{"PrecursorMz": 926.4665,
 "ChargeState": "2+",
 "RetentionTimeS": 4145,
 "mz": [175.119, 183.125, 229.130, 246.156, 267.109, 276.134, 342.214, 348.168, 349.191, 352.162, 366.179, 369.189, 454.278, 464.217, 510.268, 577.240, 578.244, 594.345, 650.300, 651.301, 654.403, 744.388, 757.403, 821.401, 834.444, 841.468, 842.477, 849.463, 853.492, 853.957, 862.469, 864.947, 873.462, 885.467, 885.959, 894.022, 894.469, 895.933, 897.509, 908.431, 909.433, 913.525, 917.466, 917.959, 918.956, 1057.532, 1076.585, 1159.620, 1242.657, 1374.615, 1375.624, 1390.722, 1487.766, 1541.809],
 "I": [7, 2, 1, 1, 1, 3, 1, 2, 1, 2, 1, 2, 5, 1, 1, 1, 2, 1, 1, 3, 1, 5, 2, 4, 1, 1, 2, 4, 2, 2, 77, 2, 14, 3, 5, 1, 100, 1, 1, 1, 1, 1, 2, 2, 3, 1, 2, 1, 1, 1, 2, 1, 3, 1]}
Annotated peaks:
175.119,y1
246.156,y2
842.477,y7
913.525,y8
1076.585,y9
229.130,y2-NH3
342.214,y3-NH3
1159.620,y10-CH4SO
894.469,precursor-CH4SO++
917.466,precursor-H2O++
917.959,precursor-NH3++
Match: (ac)-RGEIMM(ox)YANQQLLAR
Estimated confidence: unlikely
Alternative assignments: (ac)-RGEIM(ox)MYANQQLLAR (unlikely)
Too few site-determining ions to place the modification firmly.
Precursor neutral mass: 1850.918 Da

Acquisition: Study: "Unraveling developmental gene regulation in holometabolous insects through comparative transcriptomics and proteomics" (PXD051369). Biological source: Bombyx mori. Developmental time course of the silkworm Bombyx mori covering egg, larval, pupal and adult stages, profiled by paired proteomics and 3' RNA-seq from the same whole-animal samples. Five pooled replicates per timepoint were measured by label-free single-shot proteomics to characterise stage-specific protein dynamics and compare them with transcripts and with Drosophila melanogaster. Sample details: material: whole animal; time: pupa, day 3 post-pupation; stage: pupa. The enzyme used for digestion was trypsin. Tandem mass spectra were obtained on Orbitrap Exploris 480 by means of HCD fragmentation.